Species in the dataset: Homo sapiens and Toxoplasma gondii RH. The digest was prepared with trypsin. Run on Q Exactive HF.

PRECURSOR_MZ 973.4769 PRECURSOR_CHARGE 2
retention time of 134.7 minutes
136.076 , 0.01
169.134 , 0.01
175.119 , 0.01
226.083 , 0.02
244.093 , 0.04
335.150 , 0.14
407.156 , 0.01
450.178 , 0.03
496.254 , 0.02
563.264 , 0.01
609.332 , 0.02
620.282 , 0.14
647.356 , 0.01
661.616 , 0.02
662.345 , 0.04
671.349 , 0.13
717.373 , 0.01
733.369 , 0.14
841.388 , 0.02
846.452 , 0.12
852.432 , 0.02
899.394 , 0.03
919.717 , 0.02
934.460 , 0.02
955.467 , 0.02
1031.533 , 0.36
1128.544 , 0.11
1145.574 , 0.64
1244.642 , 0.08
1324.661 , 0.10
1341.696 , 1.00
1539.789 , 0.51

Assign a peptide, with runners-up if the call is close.
ENYPTPVNGQLLGIDC(cam)R
Assignment confidence: 0.99

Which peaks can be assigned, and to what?
1341.696 y12; 1145.574 y10; 1539.789 y14; 1031.533 y9; 620.282 y5; 733.369 y6; 335.150 y2; 671.349 y12^2; 846.452 y7; 1128.544 y10-17; 1324.661 y12-17; 1244.642 y11; 662.345 y12-18^2; 244.093 b2; 450.178 y3; 226.083 b2-18; 496.254 int(PVNGQ); 609.332 int(PVNGQL); 407.156 b3; 563.264 y4; 136.076 Y immonium; 175.119 y1